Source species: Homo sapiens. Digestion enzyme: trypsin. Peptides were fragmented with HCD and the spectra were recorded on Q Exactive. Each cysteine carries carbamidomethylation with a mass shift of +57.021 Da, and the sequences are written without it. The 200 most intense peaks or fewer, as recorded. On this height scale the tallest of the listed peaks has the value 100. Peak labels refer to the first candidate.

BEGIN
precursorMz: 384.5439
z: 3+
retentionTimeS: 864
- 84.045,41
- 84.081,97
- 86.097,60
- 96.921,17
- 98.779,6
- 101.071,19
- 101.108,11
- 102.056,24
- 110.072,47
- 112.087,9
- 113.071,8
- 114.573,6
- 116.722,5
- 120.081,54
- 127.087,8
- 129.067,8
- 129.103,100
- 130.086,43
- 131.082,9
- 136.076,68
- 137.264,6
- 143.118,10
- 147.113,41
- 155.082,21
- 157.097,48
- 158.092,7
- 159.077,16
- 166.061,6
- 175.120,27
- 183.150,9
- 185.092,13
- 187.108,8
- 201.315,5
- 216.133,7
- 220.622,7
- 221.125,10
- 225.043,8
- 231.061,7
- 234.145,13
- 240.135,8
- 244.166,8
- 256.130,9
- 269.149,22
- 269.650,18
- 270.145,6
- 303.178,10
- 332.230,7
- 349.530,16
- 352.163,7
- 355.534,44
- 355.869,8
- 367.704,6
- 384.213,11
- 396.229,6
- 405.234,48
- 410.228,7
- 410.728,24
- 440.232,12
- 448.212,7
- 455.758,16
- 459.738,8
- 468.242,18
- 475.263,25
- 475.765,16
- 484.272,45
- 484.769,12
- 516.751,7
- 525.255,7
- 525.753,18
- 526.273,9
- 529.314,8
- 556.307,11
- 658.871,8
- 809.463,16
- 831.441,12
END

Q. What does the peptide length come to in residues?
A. 12 amino acid residues.

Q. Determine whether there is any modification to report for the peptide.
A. Negative.

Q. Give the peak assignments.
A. 129.103 [y1-H2O], 84.081 [imm K-NH3], 157.097 [a2], 405.234 [y8++], 484.272 [y10++], 355.534 [y11+++], 130.086 [y1-NH3], 147.113 [y1], 475.263 [y10-H2O++], 809.463 [y8], 455.758 [y9++], 475.765 [y10-H2O++ isotope], 185.092 [b2], 234.145 [y2], 484.769 [y10++ isotope], 556.307 [y6], 101.108 [imm K], 221.125 [y5-H2O++], 256.130 [internal PGT], 112.087 [imm R-NH3], 355.869 [y11+++ isotope], 459.738 [b10++], 216.133 [y2-H2O], 396.229 [y8-H2O++], 270.145 [y6-NH3++]

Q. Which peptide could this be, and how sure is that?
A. SPGTPRPPGASK, 0.99